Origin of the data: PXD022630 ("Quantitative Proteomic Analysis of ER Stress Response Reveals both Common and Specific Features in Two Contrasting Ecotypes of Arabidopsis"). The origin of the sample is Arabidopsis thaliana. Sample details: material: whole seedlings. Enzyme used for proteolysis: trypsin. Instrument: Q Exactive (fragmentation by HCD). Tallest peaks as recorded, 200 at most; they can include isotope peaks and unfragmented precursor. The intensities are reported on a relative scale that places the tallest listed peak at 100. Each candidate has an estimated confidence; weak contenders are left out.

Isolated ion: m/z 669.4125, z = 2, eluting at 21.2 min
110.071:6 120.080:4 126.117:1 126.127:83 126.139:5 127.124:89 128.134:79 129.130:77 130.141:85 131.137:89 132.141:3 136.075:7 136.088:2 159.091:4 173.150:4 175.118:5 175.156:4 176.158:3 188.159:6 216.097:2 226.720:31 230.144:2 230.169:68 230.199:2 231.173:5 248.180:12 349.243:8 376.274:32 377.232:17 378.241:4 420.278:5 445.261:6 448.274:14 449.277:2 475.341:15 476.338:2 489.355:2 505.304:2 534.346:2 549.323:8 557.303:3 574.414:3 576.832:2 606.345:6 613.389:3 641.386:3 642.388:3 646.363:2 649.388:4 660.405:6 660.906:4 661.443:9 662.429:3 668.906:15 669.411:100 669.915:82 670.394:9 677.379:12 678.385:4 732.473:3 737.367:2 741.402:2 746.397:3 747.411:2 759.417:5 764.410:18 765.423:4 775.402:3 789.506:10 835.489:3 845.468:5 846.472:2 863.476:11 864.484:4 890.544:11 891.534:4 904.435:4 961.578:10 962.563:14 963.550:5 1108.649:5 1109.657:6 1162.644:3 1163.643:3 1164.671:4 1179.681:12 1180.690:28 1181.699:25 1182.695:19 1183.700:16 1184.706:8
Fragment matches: 376.274 y1, 475.341 y2, 574.414 y3, 661.443 y4, 732.473 y5, 789.506 y6, 890.544 y7, 961.578 y8, 377.232 b1, 448.274 b2, 549.323 b3, 606.345 b4, 677.379 b5, 764.410 b6, 863.476 b7, 962.563 b8, 746.397 b6-H2O, 845.468 b7-H2O, 349.243 a1, 420.278 a2, 649.388 a5, 835.489 a7, 660.405 prec-H2O++, 669.411 prec++, 216.097 GAS internal, 120.080 imm F, 230.169 tag ion, 126.117 reporter, 126.127 reporter, 127.124 reporter, 128.134 reporter, 129.130 reporter, 130.141 reporter, 131.137 reporter, 132.141 reporter isotope, 231.173 tag ion isotope, 378.241 b1 isotope, 449.277 b2 isotope, 476.338 y2 isotope, 660.906 prec-H2O++ isotope, 669.915 prec++ isotope, 678.385 b5 isotope, 747.411 b6-H2O isotope, 765.423 b6 isotope, 846.472 b7-H2O isotope, 864.484 b7 isotope, 891.534 y7 isotope, 963.550 b8 isotope
Best hit: [TMT6plex]-FATGASVVK[TMT6plex] - probable, 90%
Theoretical neutral mass: 1336.8120 Da
Intensity explained: 78%
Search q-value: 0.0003
Neutral mass: 1336.810 Da